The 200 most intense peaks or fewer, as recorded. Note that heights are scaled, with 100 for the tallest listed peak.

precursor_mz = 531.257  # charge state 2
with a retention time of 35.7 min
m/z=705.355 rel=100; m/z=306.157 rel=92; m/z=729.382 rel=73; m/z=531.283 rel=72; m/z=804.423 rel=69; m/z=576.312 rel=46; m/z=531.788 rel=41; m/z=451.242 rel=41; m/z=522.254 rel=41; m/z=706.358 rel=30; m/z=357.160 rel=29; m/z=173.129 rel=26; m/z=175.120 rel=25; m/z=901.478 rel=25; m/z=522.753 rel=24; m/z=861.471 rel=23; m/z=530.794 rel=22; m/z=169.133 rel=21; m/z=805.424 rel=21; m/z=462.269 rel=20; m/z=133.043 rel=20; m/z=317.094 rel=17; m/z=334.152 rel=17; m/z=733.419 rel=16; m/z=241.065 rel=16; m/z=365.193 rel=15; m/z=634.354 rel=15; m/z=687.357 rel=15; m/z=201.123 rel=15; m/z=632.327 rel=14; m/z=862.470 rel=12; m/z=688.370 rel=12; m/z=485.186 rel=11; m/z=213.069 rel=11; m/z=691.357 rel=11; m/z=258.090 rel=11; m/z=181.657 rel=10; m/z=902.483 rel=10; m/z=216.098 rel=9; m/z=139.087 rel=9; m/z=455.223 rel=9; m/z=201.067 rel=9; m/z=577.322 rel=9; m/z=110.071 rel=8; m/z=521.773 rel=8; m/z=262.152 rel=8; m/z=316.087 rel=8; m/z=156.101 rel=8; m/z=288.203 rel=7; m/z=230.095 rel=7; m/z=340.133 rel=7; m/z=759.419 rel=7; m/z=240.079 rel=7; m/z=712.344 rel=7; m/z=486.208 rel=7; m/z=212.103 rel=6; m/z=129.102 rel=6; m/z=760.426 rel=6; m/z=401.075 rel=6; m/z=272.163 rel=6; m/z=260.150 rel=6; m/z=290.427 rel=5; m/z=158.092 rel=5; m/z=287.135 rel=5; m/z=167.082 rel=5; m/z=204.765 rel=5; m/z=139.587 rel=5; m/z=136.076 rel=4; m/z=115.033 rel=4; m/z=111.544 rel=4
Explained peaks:
* 175.120 = y1 +R
* 262.152 = y2 +S
* 462.269 = y4 +SL
* 576.312 = y5 +N
* 705.355 = y6 +E
* 804.423 = y7 +V
* 901.478 = y8 +P
* 451.242 = y8++
* 258.090 = b2 +C[+57.0215]P
* 357.160 = b3 +V
* 486.208 = b4 +E
* 158.092 = y1-NH3
* 240.079 = b2-H2O
* 133.043 = a1
* 230.095 = a2
* 522.254 = parent-H2O++
* 173.129 = int. SL-CO
* 201.123 = int. SL
* 522.753 = parent-H2O++ isotope
* 706.358 = y6 isotope
* 805.424 = y7 isotope
* 902.483 = y8 isotope
Candidate: C[+57.0215]PVENSLSR (confidence 0.99)
PTMs: carbamidomethylation on C1
Calculated monoisotopic mass: 1060.4971 Da
Intensity explained: 45%
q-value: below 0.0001
Protein match: Exopolysaccharide phosphotransferase CpsY (cpsY, P9WGD1)
Residues: 157-165
Protein's organism: Mycobacterium tuberculosis
Neutral mass: 1060.499 Da
Order not shown by the fragments: S6-L7

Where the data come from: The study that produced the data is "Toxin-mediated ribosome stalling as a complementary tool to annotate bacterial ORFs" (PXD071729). The sample under study is from Mycobacterium tuberculosis H37Rv. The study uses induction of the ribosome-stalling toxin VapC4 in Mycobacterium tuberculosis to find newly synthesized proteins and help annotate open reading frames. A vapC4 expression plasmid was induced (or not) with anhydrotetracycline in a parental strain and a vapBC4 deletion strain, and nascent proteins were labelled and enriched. Digestion was done with trypsin. Spectra from Orbitrap Eclipse.